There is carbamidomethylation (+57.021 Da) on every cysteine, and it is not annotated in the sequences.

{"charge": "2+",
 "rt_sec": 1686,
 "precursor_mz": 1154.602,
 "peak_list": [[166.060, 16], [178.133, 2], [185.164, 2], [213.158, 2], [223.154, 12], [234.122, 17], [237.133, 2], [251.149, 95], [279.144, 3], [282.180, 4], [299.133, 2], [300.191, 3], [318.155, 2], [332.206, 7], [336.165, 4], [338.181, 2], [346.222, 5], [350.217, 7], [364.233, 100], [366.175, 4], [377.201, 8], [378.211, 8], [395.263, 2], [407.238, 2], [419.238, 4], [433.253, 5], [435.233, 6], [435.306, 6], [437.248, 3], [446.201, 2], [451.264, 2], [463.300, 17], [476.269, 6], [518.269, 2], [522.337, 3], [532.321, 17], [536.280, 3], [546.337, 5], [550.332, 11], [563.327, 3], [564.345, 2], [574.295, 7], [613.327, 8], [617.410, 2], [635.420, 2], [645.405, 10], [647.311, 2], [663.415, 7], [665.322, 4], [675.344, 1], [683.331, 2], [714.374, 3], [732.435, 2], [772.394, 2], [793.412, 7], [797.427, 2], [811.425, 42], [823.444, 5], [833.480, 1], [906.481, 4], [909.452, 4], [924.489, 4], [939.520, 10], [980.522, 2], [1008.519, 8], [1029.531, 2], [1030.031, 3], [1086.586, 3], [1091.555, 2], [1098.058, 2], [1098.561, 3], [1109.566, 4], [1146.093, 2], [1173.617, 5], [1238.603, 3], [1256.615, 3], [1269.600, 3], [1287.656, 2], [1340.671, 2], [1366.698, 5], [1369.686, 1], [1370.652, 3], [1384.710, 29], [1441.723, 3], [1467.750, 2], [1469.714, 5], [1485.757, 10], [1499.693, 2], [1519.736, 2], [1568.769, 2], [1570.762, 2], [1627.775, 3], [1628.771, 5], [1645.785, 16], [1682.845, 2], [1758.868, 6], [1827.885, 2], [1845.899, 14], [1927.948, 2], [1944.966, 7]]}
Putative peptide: IHLVSICTPNSFKPTHVTEK - 0.99
Modifications: only the fixed ones | Molecular formula: C103H166N28O30S | Calculated mass: 2307.2045 Da | Bond coverage: 17 of 19 | Protein: UspA domain protein (Fjoh_1627, A5FJF6) | Observed mass: 2307.189 Da | Stretches of unproven order: T18-K20
Ions assigned: 377.201 (y3), 476.269 (y4), 613.327 (y5), 714.374 (y6), 811.425 (y7), 939.520 (y8), 1086.586 (y9), 1173.617 (y10), 1287.656 (y11), 1384.710 (y12), 1485.757 (y13), 1645.785 (y14), 1758.868 (y15), 1845.899 (y16), 1944.966 (y17), 1029.531 (y18++), 1098.058 (y19++), 251.149 (b2), 364.233 (b3), 463.300 (b4), 550.332 (b5), 663.415 (b6), 823.444 (b7), 924.489 (b8), 1369.686 (b12), 793.412 (y7-H2O), 1366.698 (y12-H2O), 1467.750 (y13-H2O), 1627.775 (y14-H2O), 1628.771 (y14-NH3), 1827.885 (y16-H2O), 1927.948 (y17-NH3), 346.222 (b3-H2O), 532.321 (b5-H2O), 645.405 (b6-H2O), 906.481 (b8-H2O), 1008.519 (b18-NH3++), 223.154 (a2), 435.306 (a4), 522.337 (a5), 635.420 (a6), 1146.093 (parent-NH3++), 185.164 (internal LV-CO), 213.158 (internal LV), 237.133 (internal HV), 282.180 (internal LVS-H2O), 299.133 (internal PNS), 300.191 (internal LVS), 318.155 (internal PTH-H2O), 336.165 (internal PTH), 338.181 (internal THV), 350.217 (internal HLV), 435.233 (internal PTHV), 437.248 (internal HLVS), 446.201 (internal PNSF), 536.280 (internal PTHVT), 574.295 (internal PNSFK), 665.322 (internal PTHVTE), 1030.031 (y18++ isotope), 1098.561 (y19++ isotope)

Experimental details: Sample source (organism): Flavobacterium johnsoniae UW101. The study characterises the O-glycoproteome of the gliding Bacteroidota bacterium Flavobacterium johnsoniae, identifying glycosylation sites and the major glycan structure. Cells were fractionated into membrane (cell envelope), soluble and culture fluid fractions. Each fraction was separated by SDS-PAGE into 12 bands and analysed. Conditions of this sample: strain: UW101; material: soluble fraction; extract: SDS-PAGE gel bands, trypsin digest. Peptides were produced with trypsin as the protease. Instrument: Orbitrap Fusion Lumos.